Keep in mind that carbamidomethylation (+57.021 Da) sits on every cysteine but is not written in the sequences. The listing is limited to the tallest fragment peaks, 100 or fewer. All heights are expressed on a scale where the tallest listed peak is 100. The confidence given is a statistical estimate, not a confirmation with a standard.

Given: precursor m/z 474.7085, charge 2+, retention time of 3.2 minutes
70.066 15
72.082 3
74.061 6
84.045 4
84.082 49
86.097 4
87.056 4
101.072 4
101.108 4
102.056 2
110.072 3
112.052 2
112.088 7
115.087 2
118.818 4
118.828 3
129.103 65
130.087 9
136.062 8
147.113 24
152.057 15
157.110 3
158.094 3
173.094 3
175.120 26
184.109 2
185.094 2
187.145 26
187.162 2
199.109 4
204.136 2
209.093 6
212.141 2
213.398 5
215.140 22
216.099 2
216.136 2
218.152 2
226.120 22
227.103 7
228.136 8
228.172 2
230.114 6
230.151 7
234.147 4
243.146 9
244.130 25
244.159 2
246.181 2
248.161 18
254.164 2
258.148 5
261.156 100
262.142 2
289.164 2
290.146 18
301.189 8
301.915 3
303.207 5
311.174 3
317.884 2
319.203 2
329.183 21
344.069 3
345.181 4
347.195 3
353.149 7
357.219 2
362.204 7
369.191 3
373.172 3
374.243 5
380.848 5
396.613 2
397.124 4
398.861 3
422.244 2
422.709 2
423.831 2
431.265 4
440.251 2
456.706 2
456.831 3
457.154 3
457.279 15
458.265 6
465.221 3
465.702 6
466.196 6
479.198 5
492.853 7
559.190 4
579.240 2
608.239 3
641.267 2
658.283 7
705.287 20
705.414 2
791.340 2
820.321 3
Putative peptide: KDPEGCDK (prob. 0.99)
Modifications: only the fixed ones | Chemical formula: C37H61N11O16S | Theoretical neutral mass: 947.4018 Da | Error: +0.6 ppm | Explained intensity: 35% | Backbone bonds with an ion: 6 of 7 | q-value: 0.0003 | Protein match: Nuclear factor NF-kappa-B p105 subunit (NFKB1, P19838) | Protein positions: 441-448 | Organism: Homo sapiens | Order not fixed by the main ion series: G5-C6
Matched peaks: 70.066 immonium P; 84.045 immonium E-H2O; 84.082 immonium K-NH3; 101.108 a1; 102.056 immonium E; 129.103 y1-H2O; 130.087 y1-NH3; 147.113 y1; 216.136 a2; 226.120 b2-H2O; 227.103 b2-NH3; 244.130 b2; 262.142 y2; 353.149 y6^2; 465.702 p-H2O^2; 466.196 p-NH3^2; 479.198 y4; 608.239 y5; 705.287 y6; 820.321 y7

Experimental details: The biological material was derived from Homo sapiens. Enzyme: trypsin. Precursor fragmentation: HCD.